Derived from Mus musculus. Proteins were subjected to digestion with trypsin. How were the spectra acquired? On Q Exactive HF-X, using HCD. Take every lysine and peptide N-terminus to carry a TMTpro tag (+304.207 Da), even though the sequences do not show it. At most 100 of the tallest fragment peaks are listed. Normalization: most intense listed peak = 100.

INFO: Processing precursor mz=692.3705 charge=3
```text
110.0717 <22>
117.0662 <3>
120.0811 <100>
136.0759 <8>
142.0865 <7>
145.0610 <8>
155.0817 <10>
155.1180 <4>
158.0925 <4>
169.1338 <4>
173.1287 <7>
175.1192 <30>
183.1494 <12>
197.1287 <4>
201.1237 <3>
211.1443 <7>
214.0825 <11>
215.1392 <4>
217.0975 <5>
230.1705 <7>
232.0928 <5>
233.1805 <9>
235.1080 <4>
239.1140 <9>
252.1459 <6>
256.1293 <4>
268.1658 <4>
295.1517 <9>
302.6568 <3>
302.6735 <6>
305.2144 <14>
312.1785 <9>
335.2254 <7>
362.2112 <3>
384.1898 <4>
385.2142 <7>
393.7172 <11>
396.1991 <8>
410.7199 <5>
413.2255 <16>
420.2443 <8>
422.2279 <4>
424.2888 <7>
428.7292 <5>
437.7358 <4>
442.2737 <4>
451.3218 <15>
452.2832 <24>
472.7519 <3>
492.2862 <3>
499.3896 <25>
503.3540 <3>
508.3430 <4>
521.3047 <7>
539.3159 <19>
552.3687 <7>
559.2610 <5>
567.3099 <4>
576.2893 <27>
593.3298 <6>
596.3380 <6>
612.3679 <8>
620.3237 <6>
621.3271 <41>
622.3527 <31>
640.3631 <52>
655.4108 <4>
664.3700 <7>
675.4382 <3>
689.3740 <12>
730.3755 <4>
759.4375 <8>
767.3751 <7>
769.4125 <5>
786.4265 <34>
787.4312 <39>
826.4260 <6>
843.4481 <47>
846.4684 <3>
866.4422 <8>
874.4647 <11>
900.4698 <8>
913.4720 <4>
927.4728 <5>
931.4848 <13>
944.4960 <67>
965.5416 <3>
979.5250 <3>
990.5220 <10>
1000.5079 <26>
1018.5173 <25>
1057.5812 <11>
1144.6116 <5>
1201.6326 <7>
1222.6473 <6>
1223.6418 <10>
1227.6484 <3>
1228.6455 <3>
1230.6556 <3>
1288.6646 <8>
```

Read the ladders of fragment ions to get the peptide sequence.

A precursor at m/z 692.3705 with charge 3+ means a neutral mass of 2074.090 Da.

y series | from C-terminus | start H2O + H+ (19.018):
y1 175.1192: +156.1014 = R
y2 312.1785: +137.0593 = H
y3 413.2255: +101.0470 = T
y4 576.2893: +163.0638 = Y
y5 689.3740: +113.0847 = L/I
y6 786.4265: +97.0525 = P
y7 843.4481: +57.0216 = G
y8 944.4960: +101.0479 = T
y9 1057.5812: +113.0852 = L/I
y10 1144.6116: +87.0304 = S
y11 1201.6326: +57.0210 = G
y12 1288.6646: +87.0320 = S
MH+ minus the last y ion: 786.43 = unidentified residues

b series (read from the N-terminus; start 1.007, a proton):
b1 452.2832: +451.2759 = F with the terminal +304.21
b2 539.3159: +87.0327 = S
b3 640.3631: +101.0472 = T
b4 787.4312: +147.0681 = F
b5 874.4647: +87.0335 = S
b6 931.4848: +57.0201 = G
b7 1018.5173: +87.0325 = S

FSTFSGSITGPLYTHR matches; calculated mass 2074.081 Da. These steps cannot tell L from I.

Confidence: 0.99
Explained peaks:
y1	175.12
y2	312.18
y3	413.23
y4	576.29
y5	689.37
y6	786.43
y6++	393.72
y7	843.45
y7++	422.23
y8	944.50
y8++	472.75
y9	1057.58
y10	1144.61
y11	1201.63
y12	1288.66
b1	452.28
b2	539.32
b3	640.36
b4	787.43
b5	874.46
b6	931.48
b7	1018.52
y1-NH3	158.09
y2-NH3	295.15
y3-NH3	396.20
y4-NH3	559.26
y7-NH3	826.43
y8-NH3	927.47
b2-H2O	521.30
b3-H2O	622.35
b6-H2O	913.47
b7-H2O	1000.51
a1	424.29
a3	612.37
a4	759.44
a5	846.47
a7	990.52
internal-SG-CO	117.07
internal-SG	145.06
internal-GP	155.08
internal-SI-CO	173.13
internal-PL-CO	183.15
internal-IT-H2O	197.13
internal-SI	201.12
internal-PL	211.14
internal-SGS-H2O	214.08
internal-IT	215.14
internal-FS-H2O	217.10
internal-SGS	232.09
internal-FS	235.11
internal-TH	239.11
internal-TGP	256.13
internal-GPL	268.17
imm H	110.07
imm F	120.08
imm Y	136.08
whole tag	305.21